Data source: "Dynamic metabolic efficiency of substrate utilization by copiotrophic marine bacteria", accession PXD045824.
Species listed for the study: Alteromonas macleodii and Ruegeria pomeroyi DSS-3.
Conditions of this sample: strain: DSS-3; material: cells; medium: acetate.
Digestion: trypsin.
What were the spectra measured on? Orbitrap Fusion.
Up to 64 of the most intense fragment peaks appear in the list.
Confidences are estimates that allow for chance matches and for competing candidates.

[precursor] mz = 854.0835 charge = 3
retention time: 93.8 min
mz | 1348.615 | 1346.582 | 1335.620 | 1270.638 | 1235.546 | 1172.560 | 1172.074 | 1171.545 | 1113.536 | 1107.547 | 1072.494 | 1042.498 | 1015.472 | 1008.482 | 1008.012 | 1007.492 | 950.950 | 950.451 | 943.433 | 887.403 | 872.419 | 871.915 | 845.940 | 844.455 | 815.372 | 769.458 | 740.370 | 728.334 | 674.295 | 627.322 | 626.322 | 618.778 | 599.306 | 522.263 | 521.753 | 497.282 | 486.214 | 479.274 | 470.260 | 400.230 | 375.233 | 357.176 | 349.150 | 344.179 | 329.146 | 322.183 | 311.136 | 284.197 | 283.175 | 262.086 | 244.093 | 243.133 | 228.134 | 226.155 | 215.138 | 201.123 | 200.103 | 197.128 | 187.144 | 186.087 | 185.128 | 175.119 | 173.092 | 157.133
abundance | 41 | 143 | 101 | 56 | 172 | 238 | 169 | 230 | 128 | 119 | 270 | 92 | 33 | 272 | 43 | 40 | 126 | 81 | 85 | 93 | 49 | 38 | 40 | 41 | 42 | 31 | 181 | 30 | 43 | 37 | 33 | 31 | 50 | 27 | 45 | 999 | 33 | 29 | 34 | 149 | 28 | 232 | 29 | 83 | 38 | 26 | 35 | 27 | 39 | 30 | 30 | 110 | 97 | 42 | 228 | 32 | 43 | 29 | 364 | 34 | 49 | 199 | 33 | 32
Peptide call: LENLEESQVALVYGQM(ox)NEPPGAR
P(correct): 99%
Mods: oxidation on M16
Elemental formula: C109H174N30O39S
Error: +0.5 ppm
Share of listed intensity explained: 63%
Backbone bonds with an ion: 18 of 22
Protein match: ATP synthase subunit beta (atpD, Q5LNP1)
Taxon: Ruegeria pomeroyi
Observed mass: 2559.229 Da
Order not fixed by the main ion series: L1-E2, L11-V12, P20-A22
Ions assigned:
497.282: y5
1008.482: y10-64
1072.494: y10
357.176: b3
1171.545: y11-64
215.138: a2
175.119: y1
740.370: y7
1235.546: y11
400.230: y4
1113.536: b10
243.133: b2
228.134: int NL
887.403: y8
1042.498: b9
943.433: b8
599.306: b5
185.128: int AL
815.372: b7
470.260: b4
186.087: int GQ
626.322: y6
1015.472: y9
157.133: int AL-28
262.086: int M(ox)N
728.334: b6
244.093: int EN
349.150: int YGQ
284.197: int VAL